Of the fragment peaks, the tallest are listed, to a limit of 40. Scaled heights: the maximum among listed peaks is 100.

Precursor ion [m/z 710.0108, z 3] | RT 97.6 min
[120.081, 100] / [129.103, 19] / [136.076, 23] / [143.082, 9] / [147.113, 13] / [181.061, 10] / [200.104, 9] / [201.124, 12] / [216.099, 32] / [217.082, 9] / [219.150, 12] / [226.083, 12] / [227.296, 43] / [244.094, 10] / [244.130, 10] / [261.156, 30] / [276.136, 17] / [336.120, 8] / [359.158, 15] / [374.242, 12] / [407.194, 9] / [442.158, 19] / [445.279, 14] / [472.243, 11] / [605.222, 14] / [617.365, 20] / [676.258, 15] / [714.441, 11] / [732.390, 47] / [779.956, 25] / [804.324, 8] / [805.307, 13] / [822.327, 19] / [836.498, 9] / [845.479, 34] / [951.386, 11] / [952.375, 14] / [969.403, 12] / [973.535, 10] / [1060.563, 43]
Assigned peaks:
mz,ion
120.08,immonium F
129.10,y1-H2O
136.08,immonium Y
143.08,int AA
147.11,y1
200.10,int AQ
216.10,a2
217.08,int TD
226.08,b2-H2O
244.09,b2
244.13,y2-NH3
261.16,y2
276.14,int QF
359.16,int DTAA
374.24,y3
442.16,b4-H2O
445.28,y4
605.22,b5-H2O
617.37,y6
676.26,b6-H2O
732.39,y7
804.32,b7-H2O
805.31,b7-NH3
822.33,b7
845.48,y8
951.39,b8-H2O
952.38,b8-NH3
969.40,b8
973.54,y9
1060.56,y10
Interpretation: ENTDYAQFVSQIDTAAINK (confident)
Precursor mass error: -0.7 ppm | Share of listed intensity explained: 80% | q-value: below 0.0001 | Residues the ladder does not order: E1-N2, T3-Q7, T14-A15

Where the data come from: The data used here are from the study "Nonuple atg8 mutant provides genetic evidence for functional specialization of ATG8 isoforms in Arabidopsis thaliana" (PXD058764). The sample originates from Arabidopsis thaliana. Cleaved with trypsin. Run on Orbitrap Exploris 480, fragmented with HCD.